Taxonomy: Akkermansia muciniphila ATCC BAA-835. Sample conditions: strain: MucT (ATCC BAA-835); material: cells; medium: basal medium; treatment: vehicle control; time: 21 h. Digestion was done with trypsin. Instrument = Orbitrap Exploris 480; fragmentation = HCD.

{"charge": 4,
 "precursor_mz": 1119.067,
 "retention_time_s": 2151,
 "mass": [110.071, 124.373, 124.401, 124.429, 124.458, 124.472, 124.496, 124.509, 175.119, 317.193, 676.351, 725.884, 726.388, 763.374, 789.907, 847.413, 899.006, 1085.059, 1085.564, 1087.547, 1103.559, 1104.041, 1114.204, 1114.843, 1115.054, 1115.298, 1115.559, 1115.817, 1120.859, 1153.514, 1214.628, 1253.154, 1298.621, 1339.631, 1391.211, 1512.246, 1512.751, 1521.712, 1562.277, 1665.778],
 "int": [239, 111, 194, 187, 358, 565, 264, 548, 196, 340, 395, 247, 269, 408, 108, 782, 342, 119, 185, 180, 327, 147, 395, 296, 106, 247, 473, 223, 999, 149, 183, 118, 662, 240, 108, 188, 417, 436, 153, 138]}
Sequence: LGRPVFADCGVVHVGADEFYGDKEDYRHFANAVLTHALKR [low, 60%]
Observed mass: 4472.239 Da
Annotated peaks: {"175.12": "y(1)", "899.01": "y(15)^2", "1512.25": "y(26)^2", "1115.56": "b(11)", "1214.63": "b(12)", "676.35": "b(13)^2", "725.88": "b(14)^2", "789.91": "b(16)^2", "847.41": "b(17)^2", "110.07": "H immonium", "726.39": "b(14)^2+i", "1512.75": "y(26)^2+i"}